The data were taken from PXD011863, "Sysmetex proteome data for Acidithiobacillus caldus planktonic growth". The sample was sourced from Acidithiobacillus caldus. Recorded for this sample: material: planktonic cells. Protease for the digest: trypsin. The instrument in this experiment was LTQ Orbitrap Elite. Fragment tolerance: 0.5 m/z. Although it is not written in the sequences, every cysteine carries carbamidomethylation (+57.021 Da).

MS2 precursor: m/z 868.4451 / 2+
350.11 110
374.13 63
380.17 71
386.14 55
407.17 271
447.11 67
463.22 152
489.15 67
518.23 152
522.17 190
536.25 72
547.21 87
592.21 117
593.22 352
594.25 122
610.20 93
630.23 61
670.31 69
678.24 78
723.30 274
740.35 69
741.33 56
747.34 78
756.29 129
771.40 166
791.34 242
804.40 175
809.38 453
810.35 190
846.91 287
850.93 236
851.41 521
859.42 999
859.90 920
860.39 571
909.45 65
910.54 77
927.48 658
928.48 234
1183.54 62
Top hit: EIHGVGTDTRTHLSGR
Confidence: 99%
Formula: C71H118N26O25 | Calculated monoisotopic mass: 1734.8761 Da | Matched intensity: 48% | Bond coverage: 8 of 15 | Organism: Acidithiobacillus caldus | Measured neutral mass: 1734.876 Da
Assigned peaks: {"859.42": "parent-H2O^2", "927.48": "y(8)", "809.38": "b(8)", "593.22": "b(6)", "791.34": "b(8)-H2O", "928.48": "y(8)+i", "522.17": "y(9)^2", "810.35": "b(8)+i", "804.40": "y(15)^2", "518.23": "b(5)-H2O", "594.25": "b(6)+i", "747.34": "y(14)^2", "536.25": "b(5)", "380.17": "b(3)", "670.31": "y(6)", "909.45": "y(8)-H2O", "1183.54": "y(11)-NH3"}